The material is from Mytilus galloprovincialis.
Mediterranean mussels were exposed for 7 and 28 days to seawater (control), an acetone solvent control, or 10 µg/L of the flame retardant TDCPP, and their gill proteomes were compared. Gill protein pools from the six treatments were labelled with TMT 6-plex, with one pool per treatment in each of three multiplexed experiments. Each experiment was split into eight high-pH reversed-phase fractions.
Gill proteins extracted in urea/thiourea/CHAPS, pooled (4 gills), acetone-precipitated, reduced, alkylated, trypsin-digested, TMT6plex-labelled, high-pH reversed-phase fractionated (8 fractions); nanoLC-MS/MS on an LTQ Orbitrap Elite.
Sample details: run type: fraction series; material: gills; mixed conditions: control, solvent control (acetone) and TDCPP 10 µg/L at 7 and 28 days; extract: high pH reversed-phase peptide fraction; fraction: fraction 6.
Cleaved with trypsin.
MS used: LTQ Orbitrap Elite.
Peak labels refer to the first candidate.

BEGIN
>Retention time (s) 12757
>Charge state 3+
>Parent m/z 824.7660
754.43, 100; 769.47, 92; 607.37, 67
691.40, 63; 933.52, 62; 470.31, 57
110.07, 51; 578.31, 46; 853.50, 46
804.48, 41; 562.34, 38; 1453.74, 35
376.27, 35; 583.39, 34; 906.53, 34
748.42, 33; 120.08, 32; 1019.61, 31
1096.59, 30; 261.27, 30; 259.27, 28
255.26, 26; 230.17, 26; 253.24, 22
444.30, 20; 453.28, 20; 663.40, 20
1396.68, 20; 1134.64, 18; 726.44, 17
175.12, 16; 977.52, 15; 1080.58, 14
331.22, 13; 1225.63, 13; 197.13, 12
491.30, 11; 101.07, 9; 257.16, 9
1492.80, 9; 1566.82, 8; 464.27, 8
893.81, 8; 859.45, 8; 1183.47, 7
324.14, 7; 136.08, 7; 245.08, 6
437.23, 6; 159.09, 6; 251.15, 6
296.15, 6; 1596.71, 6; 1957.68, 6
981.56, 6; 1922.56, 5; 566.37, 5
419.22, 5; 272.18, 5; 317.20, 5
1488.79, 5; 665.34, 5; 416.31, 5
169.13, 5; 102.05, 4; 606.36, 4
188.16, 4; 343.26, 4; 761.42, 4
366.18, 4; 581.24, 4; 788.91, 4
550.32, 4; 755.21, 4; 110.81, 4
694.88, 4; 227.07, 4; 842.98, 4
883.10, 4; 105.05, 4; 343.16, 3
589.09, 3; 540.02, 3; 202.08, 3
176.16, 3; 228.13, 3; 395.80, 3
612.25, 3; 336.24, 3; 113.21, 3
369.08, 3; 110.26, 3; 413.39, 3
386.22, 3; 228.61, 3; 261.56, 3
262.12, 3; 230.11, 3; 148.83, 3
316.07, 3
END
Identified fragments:
ion	m/z
y1 +K[TMT6plex]	376.27
y2 +D	491.30
y3 +A	562.34
y4 +W	748.42
y6 +TQ	977.52
b1 +[TMT6plex]-S	317.20
b2 +F	464.27
b3 +N	578.31
b4 +I	691.40
b5 +L	804.48
b6 +E	933.52
b10	1396.68
y5-NH3	859.45
a3	550.32
a4	663.40
imm(Q)	101.07
imm(E)	102.05
imm(F)	120.08
imm(W)	159.09
whole tag	230.17
Best candidate: [TMT6plex]-SFNILEFNSDVTQWADK[TMT6plex] (99%)
Formula: C107[13C]8H172N24[15N]2O34; Theoretical neutral mass: 2471.2738 Da; Intensity explained: 31%; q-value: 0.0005; Source protein: VWFA domain-containing protein (MGAL_10B079265, A0A8B6FVB6); Residues: 59-75; Taxon: Mytilus galloprovincialis; Neutral mass: 2471.276 Da; Order taken from the database: F7-D10, T12-Q13